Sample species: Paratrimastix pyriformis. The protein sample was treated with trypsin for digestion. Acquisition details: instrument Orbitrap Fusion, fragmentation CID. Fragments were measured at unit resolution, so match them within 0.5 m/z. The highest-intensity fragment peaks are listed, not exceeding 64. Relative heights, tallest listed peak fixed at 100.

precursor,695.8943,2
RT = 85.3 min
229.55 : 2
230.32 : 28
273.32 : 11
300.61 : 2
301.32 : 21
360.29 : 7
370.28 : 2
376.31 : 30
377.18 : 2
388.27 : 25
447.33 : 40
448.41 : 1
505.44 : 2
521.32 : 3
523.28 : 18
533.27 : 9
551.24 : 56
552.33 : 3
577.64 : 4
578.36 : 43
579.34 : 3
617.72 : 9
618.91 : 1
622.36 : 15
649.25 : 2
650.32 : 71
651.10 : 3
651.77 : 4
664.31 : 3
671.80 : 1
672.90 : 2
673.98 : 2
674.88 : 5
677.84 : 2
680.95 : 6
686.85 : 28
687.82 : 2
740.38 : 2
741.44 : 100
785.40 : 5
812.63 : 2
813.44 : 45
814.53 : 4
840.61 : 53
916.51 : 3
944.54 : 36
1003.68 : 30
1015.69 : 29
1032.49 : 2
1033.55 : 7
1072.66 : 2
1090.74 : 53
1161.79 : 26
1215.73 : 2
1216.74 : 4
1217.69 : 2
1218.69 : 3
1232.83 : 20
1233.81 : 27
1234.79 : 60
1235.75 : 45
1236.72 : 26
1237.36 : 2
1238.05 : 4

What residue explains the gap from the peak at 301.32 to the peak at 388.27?
Here the gap is 86.95, a match for serine (S) with its residue mass of 87.03.

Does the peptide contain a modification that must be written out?
Modified: yes (a TMT 6/10/11-plex tag on the N-terminus and a TMT 6/10/11-plex tag on K8).

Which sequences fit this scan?
[TMT6plex]-ASYVYMAK[TMT6plex], confident

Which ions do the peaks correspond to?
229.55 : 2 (?)
230.32 : 28 (?)
273.32 : 11 (a1)
300.61 : 2 (?)
301.32 : 21 (b1)
360.29 : 7 (a2)
370.28 : 2 (b2-H2O)
376.31 : 30 (y1)
377.18 : 2 (y1 isotope)
388.27 : 25 (b2)
447.33 : 40 (y2)
448.41 : 1 (y2 isotope)
505.44 : 2 (?)
521.32 : 3 (?)
523.28 : 18 (a3)
533.27 : 9 (b3-H2O)
551.24 : 56 (b3)
552.33 : 3 (b3 isotope)
577.64 : 4 (?)
578.36 : 43 (y3)
579.34 : 3 (y3 isotope)
617.72 : 9 (?)
618.91 : 1 (?)
622.36 : 15 (a4)
649.25 : 2 (?)
650.32 : 71 (b4)
651.10 : 3 (?)
651.77 : 4 (?)
664.31 : 3 (?)
671.80 : 1 (?)
672.90 : 2 (?)
673.98 : 2 (?)
674.88 : 5 (?)
677.84 : 2 (?)
680.95 : 6 (?)
686.85 : 28 (precursor-H2O^2+)
687.82 : 2 (?)
740.38 : 2 (?)
741.44 : 100 (y4)
785.40 : 5 (a5)
812.63 : 2 (?)
813.44 : 45 (b5)
814.53 : 4 (b5 isotope)
840.61 : 53 (y5)
916.51 : 3 (a6)
944.54 : 36 (b6)
1003.68 : 30 (y6)
1015.69 : 29 (b7)
1032.49 : 2 (?)
1033.55 : 7 (?)
1072.66 : 2 (y7-H2O)
1090.74 : 53 (y7)
1161.79 : 26 (?)
1215.73 : 2 (?)
1216.74 : 4 (?)
1217.69 : 2 (?)
1218.69 : 3 (?)
1232.83 : 20 (?)
1233.81 : 27 (?)
1234.79 : 60 (?)
1235.75 : 45 (?)
1236.72 : 26 (?)
1237.36 : 2 (?)
1238.05 : 4 (?)

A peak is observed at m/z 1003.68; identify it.
mz=1003.68; ion=y6; description=the last 6 residues (YVYMAK), charge 1+